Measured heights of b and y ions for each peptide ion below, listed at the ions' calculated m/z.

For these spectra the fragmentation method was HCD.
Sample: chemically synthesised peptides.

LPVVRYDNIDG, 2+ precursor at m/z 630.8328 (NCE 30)
  957.515 | 100 b8
  479.261 | 62 b8 2+
  191.066 | 61 y2
  1050.521 | 39 y9
  211.144 | 38 b2
  574.291 | 38 y10 2+
  593.317 | 34 b10 2+
  1147.574 | 31 y10
  951.453 | 30 y8
  1070.599 | 20 b9
  843.472 | 16 b7
  310.213 | 15 b3
  852.385 | 13 y7
  304.150 | 8 y3
  535.803 | 8 b9 2+
  565.382 | 8 b5
  422.240 | 5 b7 2+
  409.281 | 3 b4
  728.445 | 3 b6
  418.193 | 2 y4

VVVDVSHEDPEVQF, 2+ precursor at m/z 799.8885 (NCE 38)
  199.144 | 100 b2
  980.468 | 88 b9
  166.086 | 56 y1
  1206.564 | 53 b11
  413.239 | 41 b4
  865.441 | 31 b8
  294.145 | 30 y2
  736.399 | 15 b7
  298.213 | 9 b3
  512.308 | 9 b5
  599.340 | 8 b6
  619.309 | 8 y5
  1305.632 | 7 b12
  1077.521 | 6 b10
  490.738 | 3 b9 2+
  393.213 | 2 y3
  539.264 | 2 b10 2+
  863.378 | 1 y7

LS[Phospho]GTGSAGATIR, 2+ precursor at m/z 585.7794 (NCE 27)
  732.400 | 100 y8
  517.309 | 89 y5
  588.346 | 76 y6
  675.378 | 45 y7
  890.469 | 45 y10
  833.448 | 29 y9
  281.090 | 17 b2
  389.251 | 17 y3
  175.119 | 13 y1
  1057.467 | 13 y11
  460.288 | 11 y4
  288.203 | 7 y2
  439.159 | 5 b4
  366.704 | 4 y8 2+
  417.227 | 4 y9 2+
  445.738 | 3 y10 2+

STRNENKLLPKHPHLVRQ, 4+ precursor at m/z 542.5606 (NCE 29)
  556.328 | 100 y9 2+
  147.076 | 83 y1
  375.224 | 79 y6 2+
  749.442 | 74 y6
  612.870 | 54 y10 2+
  472.251 | 46 b8 2+
  669.412 | 33 y11 2+
  515.330 | 26 y4
  702.317 | 25 b6
  588.274 | 24 b5
  326.698 | 22 y5 2+
  443.754 | 22 y7 2+
  528.793 | 20 b9 2+
  830.411 | 17 b7
  886.501 | 17 y7
  652.389 | 16 y5
  709.897 | 16 b12 2+
  402.246 | 9 y3
  1056.580 | 9 b9
  459.231 | 7 b4
  473.600 | 7 b12 3+
  489.309 | 7 y12 3+
  641.367 | 7 b11 2+
  189.087 | 5 b2
  415.709 | 5 b7 2+
  943.496 | 5 b8

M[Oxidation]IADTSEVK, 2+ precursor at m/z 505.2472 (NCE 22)
  749.368 | 100 y7
  261.127 | 43 b2
  678.330 | 23 y6
  332.164 | 15 b3
  246.181 | 12 y2
  563.304 | 9 y5
  147.113 | 7 y1
  462.256 | 6 y4
  862.452 | 6 y8
  447.191 | 5 b4
  375.224 | 2 y3
  548.238 | 2 b5

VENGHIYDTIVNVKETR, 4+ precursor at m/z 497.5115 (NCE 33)
  746.416 | 100 y6
  533.304 | 68 y4
  845.484 | 64 y7
  669.357 | 52 y11 2+
  276.167 | 51 y2
  586.976 | 45 y15 3+
  629.990 | 43 y16 3+
  423.246 | 41 y7 2+
  632.373 | 36 y5
  229.118 | 35 b2
  405.209 | 29 y3
  529.954 | 29 y13 3+
  725.899 | 27 y12 2+
  587.825 | 24 y10 2+
  373.711 | 22 y6 2+
  548.962 | 15 y14 3+
  537.242 | 13 b5
  479.788 | 11 y8 2+
  175.119 | 9 y1
  316.690 | 9 y5 2+
  267.156 | 8 y4 2+
  958.568 | 7 y8
  1174.643 | 5 y10
  269.124 | 4 b5 2+
  650.326 | 4 b6
  1029.464 | 4 b9
  1059.616 | 4 y9
  794.428 | 3 y13 2+
  822.939 | 3 y14 2+
  1142.548 | 3 b10
  1337.706 | 3 y11
  325.666 | 2 b6 2+
  515.235 | 2 b9 2+
  571.777 | 2 b10 2+
  464.712 | 1 b8 2+
  678.333 | 1 b12 2+
  928.416 | 1 b8

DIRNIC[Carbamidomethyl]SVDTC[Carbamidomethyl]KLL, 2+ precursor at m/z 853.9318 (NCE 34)
  1073.504 | 100 b9
  788.385 | 63 b13 2+
  958.477 | 50 b8
  1174.552 | 33 b10
  1334.583 | 27 b11
  612.346 | 22 b5
  859.409 | 21 b7
  772.377 | 18 b6
  373.281 | 15 y3
  385.219 | 10 b3
  245.186 | 9 y2
  499.262 | 9 b4
  1462.678 | 6 b12
  537.256 | 5 b9 2+
  796.418 | 5 y13 2+
  229.118 | 4 b2
  587.780 | 4 b10 2+
  749.386 | 4 y6
  132.102 | 3 y1
  533.312 | 3 y4
  634.359 | 3 y5

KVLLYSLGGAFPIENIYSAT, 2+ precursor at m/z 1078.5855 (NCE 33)
  1149.667 | 100 b11
  1002.598 | 42 b10
  617.402 | 30 b5
  817.518 | 26 b7
  441.198 | 23 y4
  454.339 | 23 b4
  858.490 | 23 b16 2+
  801.948 | 22 b15 2+
  191.103 | 19 y2
  623.863 | 16 b12 2+
  704.434 | 15 b6
  341.255 | 14 b3
  744.927 | 13 b14 2+
  1007.504 | 12 y9
  1359.803 | 12 b13
  874.540 | 11 b8
  931.561 | 9 b9
  120.066 | 7 y1
  278.135 | 7 y3
  575.337 | 7 b11 2+
  668.325 | 7 y6
  228.171 | 6 b2
  680.405 | 6 b13 2+
  1488.846 | 6 b14
  501.803 | 4 b10 2+
  1246.719 | 4 b12

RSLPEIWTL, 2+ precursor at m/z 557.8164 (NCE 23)
  696.404 | 100 b6
  882.483 | 100 b7
  233.150 | 86 y2
  492.269 | 53 b8 2+
  441.745 | 28 b7 2+
  583.320 | 22 b5
  419.229 | 20 y3
  983.531 | 18 b8
  132.102 | 14 y1
  357.224 | 10 b3
  348.706 | 5 b6 2+
  758.408 | 5 y6
  532.313 | 1 y4

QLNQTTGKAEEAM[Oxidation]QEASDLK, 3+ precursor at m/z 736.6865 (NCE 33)
  260.197 | 100 y2
  533.293 | 46 y5
  790.394 | 38 y7
  147.113 | 37 y1
  662.336 | 35 y6
  242.150 | 31 b2
  462.256 | 31 y4
  356.193 | 28 b3
  862.904 | 26 y16 2+
  1008.467 | 26 y9
  983.955 | 24 y18 2+
  1337.589 | 20 y12
  812.380 | 19 y15 2+
  761.856 | 18 y14 2+
  937.430 | 18 y8
  375.224 | 17 y3
  1137.509 | 16 y10
  1266.552 | 16 y11
  733.346 | 10 y13 2+
  469.218 | 9 y8 2+
  585.299 | 4 b5
  926.933 | 4 y17 2+
  1040.497 | 4 y19 2+
  504.737 | 3 y9 2+
  484.251 | 2 b4

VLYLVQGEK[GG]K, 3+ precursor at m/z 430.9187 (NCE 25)
  802.442 | 100 y6
  575.315 | 85 y4
  213.160 | 75 b2
  703.373 | 51 y5
  539.798 | 38 y8 2+
  376.223 | 35 b3
  401.725 | 26 y6 2+
  518.293 | 21 y3
  915.526 | 18 y7
  489.307 | 14 b4
  458.267 | 12 y7 2+
  352.190 | 11 y5 2+
  389.251 | 11 y2
  596.340 | 9 y9 2+
  588.376 | 4 b5
  259.650 | 2 y3 2+
  1078.589 | 2 y8
  147.113 | 1 y1

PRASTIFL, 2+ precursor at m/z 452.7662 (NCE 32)
  626.362 | 100 b6
  513.278 | 49 b5
  279.170 | 37 y2
  773.430 | 27 b7
  132.102 | 26 y1
  254.161 | 5 b2
  412.230 | 2 b4

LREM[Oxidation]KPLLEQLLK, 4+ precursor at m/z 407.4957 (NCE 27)
  442.755 | 100 b7 2+
  499.297 | 63 b8 2+
  260.197 | 47 y2
  147.113 | 46 y1
  373.281 | 38 y3
  563.818 | 30 b9 2+
  501.340 | 25 y4
  630.382 | 15 y5
  546.270 | 14 b4
  674.365 | 14 b5
  627.847 | 13 b10 2+
  270.192 | 7 b2
  386.213 | 6 b6 2+
  399.235 | 5 b3
  337.686 | 4 b5 2+
  187.144 | 3 y3 2+
  505.297 | 3 y12 3+
  884.502 | 3 b7
  251.173 | 2 y4 2+
  376.214 | 2 b9 3+
  494.290 | 2 b12 3+
  684.389 | 2 b11 2+
  743.466 | 2 y6
  135.600 | 1 b2 2+
  295.506 | 1 b7 3+